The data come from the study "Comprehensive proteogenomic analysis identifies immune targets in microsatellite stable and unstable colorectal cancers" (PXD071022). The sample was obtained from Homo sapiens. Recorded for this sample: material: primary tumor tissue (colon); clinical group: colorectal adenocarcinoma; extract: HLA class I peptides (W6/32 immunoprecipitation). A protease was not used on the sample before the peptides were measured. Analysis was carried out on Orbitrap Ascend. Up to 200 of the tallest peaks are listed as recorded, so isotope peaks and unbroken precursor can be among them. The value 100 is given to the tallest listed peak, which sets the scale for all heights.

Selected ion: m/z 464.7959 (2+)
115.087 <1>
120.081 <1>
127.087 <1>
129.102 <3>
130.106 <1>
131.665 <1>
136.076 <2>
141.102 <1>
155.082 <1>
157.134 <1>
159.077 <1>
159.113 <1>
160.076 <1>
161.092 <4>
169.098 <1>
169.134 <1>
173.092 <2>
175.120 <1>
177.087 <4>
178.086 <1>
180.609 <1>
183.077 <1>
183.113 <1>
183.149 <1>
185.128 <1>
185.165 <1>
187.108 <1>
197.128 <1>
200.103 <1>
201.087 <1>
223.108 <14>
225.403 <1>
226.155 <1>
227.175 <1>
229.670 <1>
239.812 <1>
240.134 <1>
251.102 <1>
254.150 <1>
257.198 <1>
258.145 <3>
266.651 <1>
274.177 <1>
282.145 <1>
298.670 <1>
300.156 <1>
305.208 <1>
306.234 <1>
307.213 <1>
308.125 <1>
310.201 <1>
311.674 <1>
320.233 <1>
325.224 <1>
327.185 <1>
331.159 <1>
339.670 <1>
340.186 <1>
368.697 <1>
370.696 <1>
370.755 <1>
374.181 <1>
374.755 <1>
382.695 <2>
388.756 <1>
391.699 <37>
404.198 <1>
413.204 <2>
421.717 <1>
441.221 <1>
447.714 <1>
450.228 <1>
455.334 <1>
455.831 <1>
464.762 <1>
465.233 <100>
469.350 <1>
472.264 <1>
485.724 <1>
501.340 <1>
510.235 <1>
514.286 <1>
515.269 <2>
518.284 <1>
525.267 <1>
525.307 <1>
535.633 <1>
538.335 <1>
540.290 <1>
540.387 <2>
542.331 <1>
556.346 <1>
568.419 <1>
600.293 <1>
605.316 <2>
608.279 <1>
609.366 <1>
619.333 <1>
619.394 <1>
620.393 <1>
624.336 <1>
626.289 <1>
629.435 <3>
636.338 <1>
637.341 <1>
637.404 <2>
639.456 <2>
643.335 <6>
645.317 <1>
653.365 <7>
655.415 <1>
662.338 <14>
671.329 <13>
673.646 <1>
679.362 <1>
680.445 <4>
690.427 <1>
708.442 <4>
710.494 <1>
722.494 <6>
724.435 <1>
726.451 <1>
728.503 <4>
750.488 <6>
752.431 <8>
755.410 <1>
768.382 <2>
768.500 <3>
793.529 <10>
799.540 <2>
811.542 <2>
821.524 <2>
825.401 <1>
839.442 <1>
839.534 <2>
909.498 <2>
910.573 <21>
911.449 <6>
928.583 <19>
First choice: EAVKKVIAA - good, 90%
Modifications: none; Chemical formula: C42H77N11O12; Calculated monoisotopic mass: 927.5753 Da; Explained intensity: 15%; Taxon: Homo sapiens
Identified fragments: y2 = 161.092, a2 = 173.092, b2-18 = 183.077, b2 = 201.087, y3 = 274.177, b3-18 = 282.145, b3 = 300.156, y5 = 501.340, b5-18 = 538.335, b5 = 556.346, y6 = 629.435, b6-18 = 637.404, b6 = 655.415, y7 = 728.503, b7-18 = 750.488, b7 = 768.500, y8 = 799.540, a8 = 811.542, b8-18 = 821.524, b8 = 839.534, prec = 928.583